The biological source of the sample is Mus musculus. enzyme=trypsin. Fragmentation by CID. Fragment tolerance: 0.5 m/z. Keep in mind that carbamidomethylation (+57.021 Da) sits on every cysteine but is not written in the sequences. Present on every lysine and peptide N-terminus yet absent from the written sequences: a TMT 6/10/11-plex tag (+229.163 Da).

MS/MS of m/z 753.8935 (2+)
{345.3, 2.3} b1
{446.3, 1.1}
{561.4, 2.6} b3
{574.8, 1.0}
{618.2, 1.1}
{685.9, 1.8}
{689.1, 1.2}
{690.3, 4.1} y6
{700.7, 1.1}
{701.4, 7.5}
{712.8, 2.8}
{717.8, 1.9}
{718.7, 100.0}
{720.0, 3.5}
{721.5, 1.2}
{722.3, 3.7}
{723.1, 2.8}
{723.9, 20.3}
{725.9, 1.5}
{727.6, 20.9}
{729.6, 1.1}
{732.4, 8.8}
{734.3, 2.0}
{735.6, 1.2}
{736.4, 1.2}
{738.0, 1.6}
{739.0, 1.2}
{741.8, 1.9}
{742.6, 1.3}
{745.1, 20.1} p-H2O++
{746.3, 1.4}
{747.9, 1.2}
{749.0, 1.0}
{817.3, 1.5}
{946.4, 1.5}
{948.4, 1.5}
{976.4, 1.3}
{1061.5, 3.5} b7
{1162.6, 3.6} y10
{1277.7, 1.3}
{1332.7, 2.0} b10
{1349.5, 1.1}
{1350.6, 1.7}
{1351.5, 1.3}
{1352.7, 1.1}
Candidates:
- DSEQQMISIAR	90%
Modified residues: only the fixed ones
Elemental formula: C59[13C]4H108N17[15N]O22S
Calculated mass: 1505.7711 Da
Mass error: +0.9 ppm
Matched intensity: 15%
Backbone bonds with an ion: 5 of 10
From protein: Probable E3 ubiquitin-protein ligase HECTD2 (Hectd2, Q8CDU6)
Organism: Mus musculus